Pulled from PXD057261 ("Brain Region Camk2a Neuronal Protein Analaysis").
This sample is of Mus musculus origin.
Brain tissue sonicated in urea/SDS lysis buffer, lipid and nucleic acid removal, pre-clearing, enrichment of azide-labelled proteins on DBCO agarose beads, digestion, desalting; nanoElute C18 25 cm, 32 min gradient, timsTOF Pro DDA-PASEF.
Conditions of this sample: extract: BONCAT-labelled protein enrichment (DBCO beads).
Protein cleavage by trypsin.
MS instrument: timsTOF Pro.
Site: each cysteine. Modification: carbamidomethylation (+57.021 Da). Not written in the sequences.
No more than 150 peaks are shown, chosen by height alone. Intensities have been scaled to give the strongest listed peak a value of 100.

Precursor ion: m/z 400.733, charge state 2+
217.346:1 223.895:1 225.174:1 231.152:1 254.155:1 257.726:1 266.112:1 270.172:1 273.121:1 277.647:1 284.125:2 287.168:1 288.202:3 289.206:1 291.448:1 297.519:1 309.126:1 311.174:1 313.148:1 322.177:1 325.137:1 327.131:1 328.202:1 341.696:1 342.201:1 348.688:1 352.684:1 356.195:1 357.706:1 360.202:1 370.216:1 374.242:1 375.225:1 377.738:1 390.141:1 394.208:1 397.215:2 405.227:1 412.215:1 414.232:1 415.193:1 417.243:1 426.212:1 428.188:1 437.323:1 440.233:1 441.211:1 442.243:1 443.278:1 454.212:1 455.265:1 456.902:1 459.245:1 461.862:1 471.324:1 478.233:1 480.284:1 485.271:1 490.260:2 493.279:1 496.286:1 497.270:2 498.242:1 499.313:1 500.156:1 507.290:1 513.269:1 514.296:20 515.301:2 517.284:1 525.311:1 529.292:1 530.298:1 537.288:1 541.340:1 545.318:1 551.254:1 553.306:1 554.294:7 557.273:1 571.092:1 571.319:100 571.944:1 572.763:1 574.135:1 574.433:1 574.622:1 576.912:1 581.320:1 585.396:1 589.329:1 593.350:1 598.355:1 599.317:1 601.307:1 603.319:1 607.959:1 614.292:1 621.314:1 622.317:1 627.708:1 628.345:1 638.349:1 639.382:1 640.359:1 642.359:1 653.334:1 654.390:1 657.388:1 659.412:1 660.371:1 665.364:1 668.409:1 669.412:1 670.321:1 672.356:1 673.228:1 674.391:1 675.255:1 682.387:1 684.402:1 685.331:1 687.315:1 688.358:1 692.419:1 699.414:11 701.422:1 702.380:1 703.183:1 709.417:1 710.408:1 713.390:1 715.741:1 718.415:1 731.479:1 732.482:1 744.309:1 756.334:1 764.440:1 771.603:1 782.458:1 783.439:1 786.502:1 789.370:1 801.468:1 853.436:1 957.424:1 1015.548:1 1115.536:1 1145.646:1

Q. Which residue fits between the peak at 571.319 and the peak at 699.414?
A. Here the gap is 128.095, a match for lysine (K) with its residue mass of 128.095.

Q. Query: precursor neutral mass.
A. (m/z − 1.00728) × 2 = 799.451 Da.

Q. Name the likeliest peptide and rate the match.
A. {"TKGPEIR": "very high"}

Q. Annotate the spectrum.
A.
288.202 y2 +IR
417.243 y3 +E
514.296 y4 +P
571.319 y5 +G
699.414 y6 +K
287.168 b3 +TKG
513.269 b5 +PE
496.286 y4-H2O
497.270 y4-NH3
553.306 y5-H2O
554.294 y5-NH3
277.647 y5-NH3++
682.387 y6-NH3
341.696 y6-NH3++
485.271 a5
266.112 int. GPE-H2O
284.125 int. GPE
289.206 y2 13C
515.301 y4 13C

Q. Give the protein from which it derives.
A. Pyruvate kinase PKM (Pkm, P52480), residues 114 to 120 (other genes whose proteins hold it: 1).

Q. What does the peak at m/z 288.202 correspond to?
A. m/z 288.202 represents y2, namely the last 2 residues (IR), charge 1+.